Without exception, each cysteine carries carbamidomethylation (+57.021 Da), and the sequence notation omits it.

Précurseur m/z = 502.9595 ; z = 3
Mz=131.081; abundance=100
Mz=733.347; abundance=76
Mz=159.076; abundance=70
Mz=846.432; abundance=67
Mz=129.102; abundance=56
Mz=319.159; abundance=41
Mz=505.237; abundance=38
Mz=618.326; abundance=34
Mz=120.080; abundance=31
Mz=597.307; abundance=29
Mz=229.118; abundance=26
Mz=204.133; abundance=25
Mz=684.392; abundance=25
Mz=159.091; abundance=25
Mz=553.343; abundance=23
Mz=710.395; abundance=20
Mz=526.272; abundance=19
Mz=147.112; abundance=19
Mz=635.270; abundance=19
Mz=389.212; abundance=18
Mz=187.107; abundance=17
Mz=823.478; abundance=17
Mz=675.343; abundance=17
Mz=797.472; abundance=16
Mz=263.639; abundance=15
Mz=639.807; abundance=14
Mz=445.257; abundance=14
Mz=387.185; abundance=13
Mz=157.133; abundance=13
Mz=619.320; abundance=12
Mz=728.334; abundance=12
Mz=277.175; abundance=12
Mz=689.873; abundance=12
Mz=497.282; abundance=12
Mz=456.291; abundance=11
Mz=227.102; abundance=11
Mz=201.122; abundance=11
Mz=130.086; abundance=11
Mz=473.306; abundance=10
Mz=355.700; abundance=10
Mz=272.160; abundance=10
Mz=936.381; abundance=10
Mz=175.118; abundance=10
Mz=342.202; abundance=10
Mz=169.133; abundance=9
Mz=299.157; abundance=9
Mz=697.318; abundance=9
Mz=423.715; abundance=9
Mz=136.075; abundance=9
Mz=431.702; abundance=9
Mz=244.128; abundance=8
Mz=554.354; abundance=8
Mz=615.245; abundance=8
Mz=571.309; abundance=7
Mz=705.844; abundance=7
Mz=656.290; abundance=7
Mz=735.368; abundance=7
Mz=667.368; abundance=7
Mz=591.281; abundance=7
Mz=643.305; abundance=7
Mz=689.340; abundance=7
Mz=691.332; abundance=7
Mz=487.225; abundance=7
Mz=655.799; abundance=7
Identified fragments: 129.102 is y1-H2O, 130.086 is y1-NH3, 131.081 is y2^2+, 147.112 is y1, 227.102 is b2-NH3, 244.128 is b2, 263.639 is y5^2+, 299.157 is y6^2+, 342.202 is int. VEL, 355.700 is y7^2+, 389.212 is y4, 497.282 is prec-NH3^3+, 526.272 is y5, 571.309 is b5, 597.307 is y6, 667.368 is b6-NH3, 684.392 is b6, 710.395 is y7, 797.472 is b7, 823.478 is y8
Putative peptide: KDVVELLLAHGANK
Estimated confidence: near certain
Chemical formula: C67H115N19O20; Precursor error: +0.1 ppm; Share of listed intensity explained: 35%; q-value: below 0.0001; Species: Caenorhabditis elegans; Order not shown by the fragments: K1-D2, V3-E5, G11-A12

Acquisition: Derived from Caenorhabditis elegans. Sample details: material: embryos; treatment: heat stress (26 °C); extract: GFP-Trap immunoprecipitation. Peptides were generated by digestion with trypsin. The peptide ions were fragmented by HCD; the mass spectrometer was Orbitrap Exploris 480.